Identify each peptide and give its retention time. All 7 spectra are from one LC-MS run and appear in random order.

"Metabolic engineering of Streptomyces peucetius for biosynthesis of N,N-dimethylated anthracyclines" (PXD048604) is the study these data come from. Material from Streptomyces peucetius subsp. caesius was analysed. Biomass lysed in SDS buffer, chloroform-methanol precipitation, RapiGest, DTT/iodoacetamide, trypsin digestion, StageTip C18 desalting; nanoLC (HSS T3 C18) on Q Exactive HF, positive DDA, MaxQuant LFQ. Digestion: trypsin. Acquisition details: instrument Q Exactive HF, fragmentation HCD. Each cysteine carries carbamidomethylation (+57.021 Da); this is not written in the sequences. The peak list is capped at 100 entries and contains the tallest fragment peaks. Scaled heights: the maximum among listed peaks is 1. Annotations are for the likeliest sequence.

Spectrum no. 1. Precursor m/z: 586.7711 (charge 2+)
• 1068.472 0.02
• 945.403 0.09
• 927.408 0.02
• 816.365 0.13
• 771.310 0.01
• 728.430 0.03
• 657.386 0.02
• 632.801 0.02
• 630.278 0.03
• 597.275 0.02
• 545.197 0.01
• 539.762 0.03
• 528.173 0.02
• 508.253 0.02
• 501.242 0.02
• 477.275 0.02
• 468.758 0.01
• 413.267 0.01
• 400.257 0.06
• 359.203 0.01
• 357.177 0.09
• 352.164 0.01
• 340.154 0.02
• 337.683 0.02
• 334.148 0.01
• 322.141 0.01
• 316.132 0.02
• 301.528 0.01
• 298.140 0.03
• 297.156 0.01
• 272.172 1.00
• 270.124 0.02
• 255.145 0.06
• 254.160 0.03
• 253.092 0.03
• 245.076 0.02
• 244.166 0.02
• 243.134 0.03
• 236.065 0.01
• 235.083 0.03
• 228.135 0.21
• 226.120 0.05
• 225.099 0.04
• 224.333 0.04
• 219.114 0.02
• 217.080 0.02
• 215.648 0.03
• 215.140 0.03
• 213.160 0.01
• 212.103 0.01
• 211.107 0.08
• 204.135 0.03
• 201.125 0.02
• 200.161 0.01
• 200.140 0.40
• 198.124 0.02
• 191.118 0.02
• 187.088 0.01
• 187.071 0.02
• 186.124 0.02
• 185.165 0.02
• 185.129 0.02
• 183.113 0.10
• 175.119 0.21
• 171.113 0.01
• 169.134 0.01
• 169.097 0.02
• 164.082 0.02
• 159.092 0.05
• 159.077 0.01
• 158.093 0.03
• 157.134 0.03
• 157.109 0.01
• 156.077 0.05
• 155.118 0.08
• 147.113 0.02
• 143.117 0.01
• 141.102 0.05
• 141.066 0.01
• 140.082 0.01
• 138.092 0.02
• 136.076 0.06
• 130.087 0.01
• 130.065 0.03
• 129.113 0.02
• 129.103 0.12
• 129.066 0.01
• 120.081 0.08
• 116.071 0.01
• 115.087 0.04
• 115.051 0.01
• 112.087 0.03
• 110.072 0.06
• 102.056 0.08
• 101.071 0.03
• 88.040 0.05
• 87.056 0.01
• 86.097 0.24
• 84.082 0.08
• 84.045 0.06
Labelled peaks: [(175.119, "y1 +R"), (272.172, "y2 +P"), (501.242, "y4 +ND"), (816.365, "y6 +WE"), (945.403, "y7 +E"), (228.135, "b2 +NL"), (357.177, "b3 +E"), (157.109, "y1-H2O"), (158.093, "y1-NH3"), (254.160, "y2-H2O"), (255.145, "y2-NH3"), (211.107, "b2-NH3"), (340.154, "b3-NH3"), (87.056, "a1"), (200.140, "a2"), (215.140, "int(LE-CO)"), (243.134, "int(LE)"), (316.132, "int(EW)"), (545.197, "int(WEND)"), (84.045, "Imm-E-H2O"), (86.097, "Imm-L/I"), (88.040, "Imm-D"), (102.056, "Imm-E"), (112.087, "Imm-R-NH3"), (129.113, "Imm-R"), (159.092, "Imm-W")]
Possible peptides:
#1 NLEWENDPR [almost certain, 99%]
RT (min): 32.7

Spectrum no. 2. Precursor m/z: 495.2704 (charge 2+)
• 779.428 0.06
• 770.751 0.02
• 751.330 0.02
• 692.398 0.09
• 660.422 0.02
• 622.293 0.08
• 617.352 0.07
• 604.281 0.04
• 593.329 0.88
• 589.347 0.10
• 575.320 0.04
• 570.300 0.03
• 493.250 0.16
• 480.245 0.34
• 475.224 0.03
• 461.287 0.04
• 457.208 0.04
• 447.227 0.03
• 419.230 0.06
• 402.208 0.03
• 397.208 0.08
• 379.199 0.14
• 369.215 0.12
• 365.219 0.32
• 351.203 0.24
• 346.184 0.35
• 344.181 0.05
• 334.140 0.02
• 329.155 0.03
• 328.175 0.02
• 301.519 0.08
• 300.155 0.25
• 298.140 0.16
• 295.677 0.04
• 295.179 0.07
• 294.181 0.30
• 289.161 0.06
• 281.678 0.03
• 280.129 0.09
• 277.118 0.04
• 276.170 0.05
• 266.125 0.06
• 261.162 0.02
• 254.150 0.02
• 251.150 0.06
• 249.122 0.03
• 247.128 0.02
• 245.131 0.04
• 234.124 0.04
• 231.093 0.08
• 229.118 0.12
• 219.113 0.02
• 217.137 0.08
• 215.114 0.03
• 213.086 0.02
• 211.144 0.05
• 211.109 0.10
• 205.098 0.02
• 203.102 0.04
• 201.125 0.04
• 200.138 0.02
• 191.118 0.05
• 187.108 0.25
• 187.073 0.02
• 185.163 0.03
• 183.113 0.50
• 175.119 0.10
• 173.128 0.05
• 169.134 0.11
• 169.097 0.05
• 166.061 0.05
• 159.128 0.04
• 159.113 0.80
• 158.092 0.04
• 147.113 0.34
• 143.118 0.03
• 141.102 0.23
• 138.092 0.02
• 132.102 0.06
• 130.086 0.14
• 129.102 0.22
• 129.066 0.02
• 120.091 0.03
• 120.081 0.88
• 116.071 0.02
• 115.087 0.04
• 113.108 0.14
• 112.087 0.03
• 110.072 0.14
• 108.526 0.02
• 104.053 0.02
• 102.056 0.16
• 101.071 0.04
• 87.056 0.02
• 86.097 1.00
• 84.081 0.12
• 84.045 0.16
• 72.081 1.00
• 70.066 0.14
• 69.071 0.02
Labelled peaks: [(147.113, "y1 +K"), (294.181, "y2 +F"), (365.219, "y3 +A"), (480.245, "y4 +D"), (593.329, "y5 +L"), (692.398, "y6 +V"), (779.428, "y7 +S"), (211.109, "b2 +[-17.0265]-QV"), (298.140, "b3 +S"), (397.208, "b4 +V"), (129.102, "y1-H2O"), (130.086, "y1-NH3"), (276.170, "y2-H2O"), (575.320, "y5-H2O"), (280.129, "b3-H2O"), (379.199, "b4-H2O"), (84.045, "a1"), (183.113, "a2"), (369.215, "a4"), (159.113, "int(VS-CO)"), (169.097, "int(VS-H2O)"), (187.073, "int(DA)"), (187.108, "int(VS)"), (191.118, "int(AF-CO)"), (201.125, "int(LD-CO)"), (219.113, "int(AF)"), (229.118, "int(LD)"), (300.155, "int(LDA)"), (334.140, "int(DAF)"), (447.227, "int(LDAF)"), (72.081, "Imm-V"), (84.081, "Imm-K-NH3"), (86.097, "Imm-L/I"), (101.071, "Imm-Q"), (120.081, "Imm-F")]
Possible peptides:
#1 [-17.0265]-QVSVLDAFK [almost certain, 99%]
RT (min): 61.7

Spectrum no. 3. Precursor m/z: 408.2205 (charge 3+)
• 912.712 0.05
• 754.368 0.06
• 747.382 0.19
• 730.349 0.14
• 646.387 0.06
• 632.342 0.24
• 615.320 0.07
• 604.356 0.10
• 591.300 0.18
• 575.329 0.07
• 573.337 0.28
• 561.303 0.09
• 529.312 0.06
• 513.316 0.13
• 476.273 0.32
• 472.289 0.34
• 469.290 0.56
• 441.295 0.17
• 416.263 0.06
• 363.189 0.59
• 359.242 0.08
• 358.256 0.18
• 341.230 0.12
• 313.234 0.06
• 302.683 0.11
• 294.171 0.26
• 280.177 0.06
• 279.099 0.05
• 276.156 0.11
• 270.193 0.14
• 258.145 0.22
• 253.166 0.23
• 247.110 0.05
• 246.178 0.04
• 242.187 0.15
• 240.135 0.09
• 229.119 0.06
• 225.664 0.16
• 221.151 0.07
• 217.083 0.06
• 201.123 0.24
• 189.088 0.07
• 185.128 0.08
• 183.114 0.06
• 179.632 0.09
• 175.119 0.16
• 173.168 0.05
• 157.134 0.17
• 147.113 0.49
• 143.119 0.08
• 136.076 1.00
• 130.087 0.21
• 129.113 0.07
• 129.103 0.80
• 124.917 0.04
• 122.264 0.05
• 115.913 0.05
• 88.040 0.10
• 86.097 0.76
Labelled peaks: [(147.113, "y1 +K"), (276.156, "y2 +E"), (363.189, "y3 +S"), (476.273, "y4 +I"), (591.300, "y5 +D"), (754.368, "y6 +Y"), (270.193, "b2 +LR"), (341.230, "b3 +A"), (469.290, "b4 +Q"), (747.382, "b6 +YD"), (129.103, "y1-H2O"), (130.087, "y1-NH3"), (258.145, "y2-H2O"), (253.166, "b2-NH3"), (730.349, "b6-NH3"), (313.234, "a3"), (441.295, "a4"), (183.114, "int(IS-H2O)"), (189.088, "int(SE-CO)"), (201.123, "int(IS)"), (217.083, "int(SE)"), (229.119, "int(DI)"), (279.099, "int(YD)"), (86.097, "Imm-L/I"), (88.040, "Imm-D"), (129.113, "Imm-R"), (136.076, "Imm-Y")]
Possible peptides:
#1 LRAQYDISEK [almost certain, 99%]
RT (min): 25.2

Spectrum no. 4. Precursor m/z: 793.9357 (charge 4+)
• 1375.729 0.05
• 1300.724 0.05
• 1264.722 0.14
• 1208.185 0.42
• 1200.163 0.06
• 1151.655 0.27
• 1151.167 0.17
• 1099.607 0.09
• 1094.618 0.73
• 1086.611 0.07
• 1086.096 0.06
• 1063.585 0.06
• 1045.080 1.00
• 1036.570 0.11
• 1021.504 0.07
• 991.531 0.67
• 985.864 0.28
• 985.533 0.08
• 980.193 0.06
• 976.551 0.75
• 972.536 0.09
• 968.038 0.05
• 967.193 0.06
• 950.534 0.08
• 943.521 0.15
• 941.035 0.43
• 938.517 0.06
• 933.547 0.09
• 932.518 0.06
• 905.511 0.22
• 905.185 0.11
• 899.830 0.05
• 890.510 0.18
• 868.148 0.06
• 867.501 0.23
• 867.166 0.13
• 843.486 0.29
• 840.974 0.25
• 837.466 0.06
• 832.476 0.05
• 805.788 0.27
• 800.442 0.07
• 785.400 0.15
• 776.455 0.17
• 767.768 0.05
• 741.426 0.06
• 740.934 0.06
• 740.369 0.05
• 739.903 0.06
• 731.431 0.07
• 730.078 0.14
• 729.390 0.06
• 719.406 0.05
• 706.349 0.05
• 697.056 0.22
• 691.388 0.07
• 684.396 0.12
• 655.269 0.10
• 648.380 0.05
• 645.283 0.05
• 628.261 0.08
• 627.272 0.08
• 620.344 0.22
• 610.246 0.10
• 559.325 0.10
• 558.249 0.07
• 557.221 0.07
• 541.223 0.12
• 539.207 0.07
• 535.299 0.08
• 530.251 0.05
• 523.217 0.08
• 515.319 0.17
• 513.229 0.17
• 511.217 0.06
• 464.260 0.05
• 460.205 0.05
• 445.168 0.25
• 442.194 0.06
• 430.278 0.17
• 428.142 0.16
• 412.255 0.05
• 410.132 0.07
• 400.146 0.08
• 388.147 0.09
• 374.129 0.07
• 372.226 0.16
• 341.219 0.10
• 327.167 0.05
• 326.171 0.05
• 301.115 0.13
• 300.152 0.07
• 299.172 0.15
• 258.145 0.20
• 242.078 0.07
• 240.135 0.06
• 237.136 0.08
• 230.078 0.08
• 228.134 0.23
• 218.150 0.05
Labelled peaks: [(430.278, "y4"), (559.325, "y5 +E"), (535.299, "y9++"), (620.344, "y11++ +GL"), (684.396, "y12++ +K"), (740.934, "y13++ +L"), (776.455, "y14++ +A"), (840.974, "y15++ +E"), (890.510, "y16++ +V"), (941.035, "y17++ +T"), (976.551, "y18++ +A"), (1045.080, "y19++ +H"), (697.056, "y19+++"), (1094.618, "y20++ +V"), (730.078, "y20+++"), (1151.167, "y21++ +I"), (767.768, "y21+++"), (1208.185, "y22++ +N"), (805.788, "y22+++"), (1264.722, "y23++ +I"), (843.486, "y23+++"), (867.166, "y24+++ +A"), (905.185, "y25+++ +N"), (943.521, "y26+++ +D"), (972.536, "y27+++ +S"), (991.531, "y28+++ +G"), (258.145, "b3 +SLG"), (460.205, "b5 +SD"), (645.283, "b7 +NA"), (932.518, "y17-NH3++"), (968.038, "y18-NH3++"), (1036.570, "y19-NH3++"), (1086.096, "y20-NH3++"), (240.135, "b3-H2O"), (327.167, "b4-H2O"), (442.194, "b5-H2O"), (557.221, "b6-NH3"), (627.272, "b7-H2O"), (628.261, "b7-NH3"), (740.369, "b8-H2O"), (228.134, "int(IN)"), (230.078, "int(DN)"), (237.136, "int(VH)"), (299.172, "int(NAI)"), (301.115, "int(DNA)"), (341.219, "int(INI)"), (374.129, "int(GSDN)"), (388.147, "int(SDNA)"), (412.255, "int(AINI)"), (464.260, "int(NIVH)"), (867.501, "y24+++ isotope"), (905.511, "y25+++ isotope")]
Possible peptides:
#1 SLGSDNAINIVHATVEALKGLQRPEEIAAR [almost certain, 99%]
RT (min): 65.2

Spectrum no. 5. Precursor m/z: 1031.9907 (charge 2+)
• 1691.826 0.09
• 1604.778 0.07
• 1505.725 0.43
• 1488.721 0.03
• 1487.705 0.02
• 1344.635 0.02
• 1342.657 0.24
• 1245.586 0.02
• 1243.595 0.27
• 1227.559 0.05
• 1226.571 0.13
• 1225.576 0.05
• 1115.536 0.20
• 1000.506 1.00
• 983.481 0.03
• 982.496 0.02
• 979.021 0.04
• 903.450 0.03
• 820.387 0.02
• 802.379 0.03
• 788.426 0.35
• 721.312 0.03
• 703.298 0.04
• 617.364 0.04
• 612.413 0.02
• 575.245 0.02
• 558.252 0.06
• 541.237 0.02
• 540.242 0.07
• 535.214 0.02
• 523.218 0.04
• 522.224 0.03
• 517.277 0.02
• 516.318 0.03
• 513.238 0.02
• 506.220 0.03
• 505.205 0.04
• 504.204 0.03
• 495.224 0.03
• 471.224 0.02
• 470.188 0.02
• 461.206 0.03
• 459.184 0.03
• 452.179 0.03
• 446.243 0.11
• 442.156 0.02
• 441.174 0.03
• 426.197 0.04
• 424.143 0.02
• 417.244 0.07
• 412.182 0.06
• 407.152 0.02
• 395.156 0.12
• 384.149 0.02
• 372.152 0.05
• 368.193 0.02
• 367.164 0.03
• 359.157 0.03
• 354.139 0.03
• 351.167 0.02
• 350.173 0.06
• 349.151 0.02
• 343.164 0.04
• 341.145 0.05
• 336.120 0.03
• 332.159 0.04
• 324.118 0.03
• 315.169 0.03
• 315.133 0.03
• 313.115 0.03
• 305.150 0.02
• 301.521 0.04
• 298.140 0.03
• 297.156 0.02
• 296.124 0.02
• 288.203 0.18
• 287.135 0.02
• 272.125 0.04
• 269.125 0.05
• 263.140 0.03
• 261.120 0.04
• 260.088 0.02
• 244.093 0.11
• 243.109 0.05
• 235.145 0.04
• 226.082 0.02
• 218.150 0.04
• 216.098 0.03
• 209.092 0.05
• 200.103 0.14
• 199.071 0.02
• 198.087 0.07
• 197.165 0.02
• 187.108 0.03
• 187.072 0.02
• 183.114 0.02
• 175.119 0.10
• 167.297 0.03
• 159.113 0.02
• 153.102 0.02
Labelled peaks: [(175.119, "y1 +R"), (288.203, "y2 +L"), (417.244, "y3 +E"), (516.318, "y4 +V"), (617.364, "y5 +T"), (788.426, "y7 +GN"), (903.450, "y8 +D"), (1000.506, "y9 +P"), (1115.536, "y10 +D"), (1243.595, "y11 +Q"), (1342.657, "y12 +V"), (1505.725, "y13 +Y"), (1604.778, "y14 +V"), (1691.826, "y15 +S"), (244.093, "b3 +GDA"), (372.152, "b4 +Q"), (459.184, "b5 +S"), (558.252, "b6 +V"), (721.312, "b7 +Y"), (820.387, "b8 +V"), (982.496, "y9-H2O"), (983.481, "y9-NH3"), (1225.576, "y11-H2O"), (1226.571, "y11-NH3"), (1487.705, "y13-H2O"), (226.082, "b3-H2O"), (354.139, "b4-H2O"), (441.174, "b5-H2O"), (442.156, "b5-NH3"), (540.242, "b6-H2O"), (703.298, "b7-H2O"), (802.379, "b8-H2O"), (216.098, "a3"), (159.113, "int(SV-CO)"), (187.072, "int(DA)"), (187.108, "int(SV)"), (200.103, "int(AQ)"), (235.145, "int(VY-CO)"), (263.140, "int(VY)"), (269.125, "int(AQS-H2O)"), (287.135, "int(AQS)"), (297.156, "int(QSV-H2O)"), (315.133, "int(DAQ)"), (315.169, "int(QSV)"), (332.159, "int(SVY-H2O)"), (341.145, "int(QDP)"), (343.164, "int(VQD)"), (350.173, "int(SVY)"), (384.149, "int(PDGN)"), (1488.721, "y13-H2O isotope")]
Possible peptides:
#1 GDAQSVYVQDPDGNTVELR [almost certain, 99%]
RT (min): 38.9

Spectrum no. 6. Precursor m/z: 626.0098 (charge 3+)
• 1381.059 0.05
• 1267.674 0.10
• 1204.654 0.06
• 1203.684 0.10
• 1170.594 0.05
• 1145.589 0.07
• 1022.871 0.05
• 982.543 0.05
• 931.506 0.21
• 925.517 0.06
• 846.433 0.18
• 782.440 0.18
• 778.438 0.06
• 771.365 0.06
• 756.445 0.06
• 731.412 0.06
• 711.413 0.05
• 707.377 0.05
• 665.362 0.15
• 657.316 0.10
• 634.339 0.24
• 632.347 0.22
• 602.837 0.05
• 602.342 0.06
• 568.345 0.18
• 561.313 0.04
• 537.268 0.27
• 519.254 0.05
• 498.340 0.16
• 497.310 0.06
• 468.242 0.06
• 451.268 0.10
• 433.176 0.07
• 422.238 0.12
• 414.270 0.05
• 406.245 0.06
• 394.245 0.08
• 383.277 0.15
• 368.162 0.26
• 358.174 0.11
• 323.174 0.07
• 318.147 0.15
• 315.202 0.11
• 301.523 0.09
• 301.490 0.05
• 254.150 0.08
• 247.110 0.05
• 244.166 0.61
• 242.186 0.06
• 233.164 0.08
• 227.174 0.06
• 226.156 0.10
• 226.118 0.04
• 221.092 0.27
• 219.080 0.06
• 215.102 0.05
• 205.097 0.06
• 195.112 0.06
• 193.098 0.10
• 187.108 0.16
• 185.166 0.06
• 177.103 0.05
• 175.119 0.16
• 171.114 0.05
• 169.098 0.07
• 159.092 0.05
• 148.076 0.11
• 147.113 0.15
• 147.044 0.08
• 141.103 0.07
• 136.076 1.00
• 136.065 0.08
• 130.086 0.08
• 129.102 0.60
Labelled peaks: [(147.113, "y1 +K"), (244.166, "y2 +P"), (315.202, "y3 +A"), (414.270, "y4 +V"), (561.313, "y5 +M[+15.9949]"), (632.347, "y6 +A"), (731.412, "y7 +V"), (846.433, "y8 +D"), (1267.674, "y13"), (634.339, "y13++"), (221.092, "b2 +YG"), (368.162, "b3 +F"), (931.506, "b9"), (1145.589, "b11 +VD"), (129.102, "y1-H2O"), (130.086, "y1-NH3"), (226.156, "y2-H2O"), (497.310, "y5-CH4SO"), (568.345, "y6-CH4SO"), (782.440, "y8-CH4SO"), (602.342, "y13-CH4SO++"), (193.098, "a2"), (141.103, "int(PA-CO)"), (169.098, "int(PA)"), (171.114, "int(VA)"), (177.103, "int(GF-CO)"), (187.108, "int(VD-CO)"), (195.112, "int(PP)"), (205.097, "int(GF)"), (215.102, "int(VD)"), (219.080, "int(AM[+15.9949])"), (226.118, "int(PAG)"), (242.186, "int(IK)"), (247.110, "int(M[+15.9949]V)"), (318.147, "int(VAM[+15.9949])"), (323.174, "int(PPAG)"), (394.245, "int(KPPA)"), (422.238, "int(PPAGV)"), (433.176, "int(DVAM[+15.9949])"), (537.268, "int(PPAGVD)"), (136.076, "Imm-Y")]
Possible peptides:
#1 YGFIKPPAGVDVAM[+15.9949]VAPK [almost certain, 99%]
RT (min): 47.3

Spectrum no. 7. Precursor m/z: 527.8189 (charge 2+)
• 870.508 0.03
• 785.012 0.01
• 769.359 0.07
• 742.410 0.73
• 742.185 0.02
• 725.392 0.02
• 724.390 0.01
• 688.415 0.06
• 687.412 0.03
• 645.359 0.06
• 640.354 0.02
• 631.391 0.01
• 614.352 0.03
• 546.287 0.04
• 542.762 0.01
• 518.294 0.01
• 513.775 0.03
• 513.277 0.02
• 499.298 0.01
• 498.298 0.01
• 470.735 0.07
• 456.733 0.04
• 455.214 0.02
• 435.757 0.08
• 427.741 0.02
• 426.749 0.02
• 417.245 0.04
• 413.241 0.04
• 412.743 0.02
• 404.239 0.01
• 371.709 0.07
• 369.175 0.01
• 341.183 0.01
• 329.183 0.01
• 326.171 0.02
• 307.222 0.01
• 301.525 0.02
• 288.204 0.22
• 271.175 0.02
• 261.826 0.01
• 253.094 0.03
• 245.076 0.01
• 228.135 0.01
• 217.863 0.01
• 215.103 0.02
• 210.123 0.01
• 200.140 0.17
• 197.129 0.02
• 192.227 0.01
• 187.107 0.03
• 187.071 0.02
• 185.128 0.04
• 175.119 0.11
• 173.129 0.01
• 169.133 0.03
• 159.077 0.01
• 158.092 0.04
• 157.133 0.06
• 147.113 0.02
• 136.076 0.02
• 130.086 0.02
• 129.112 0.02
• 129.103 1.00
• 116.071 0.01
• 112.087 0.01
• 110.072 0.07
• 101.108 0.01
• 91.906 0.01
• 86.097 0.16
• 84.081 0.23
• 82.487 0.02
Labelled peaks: [(175.119, "y1 +R"), (288.204, "y2 +L"), (417.245, "y3 +E"), (546.287, "y4 +E"), (645.359, "y5 +V"), (742.410, "y6 +P"), (371.709, "y6++"), (870.508, "y7 +K"), (435.757, "y7++"), (185.128, "b2 +LA"), (158.092, "y1-NH3"), (271.175, "y2-NH3"), (725.392, "y6-NH3"), (426.749, "y7-H2O++"), (197.129, "b4-NH3++"), (157.133, "a2"), (200.140, "int(AK)"), (326.171, "int(PVE)"), (455.214, "int(PVEE)"), (84.081, "Imm-K-NH3"), (86.097, "Imm-L/I"), (101.108, "Imm-K"), (112.087, "Imm-R-NH3"), (129.112, "Imm-R")]
Possible peptides:
#1 LAKPVEELR [almost certain, 99%]
RT (min): 26.2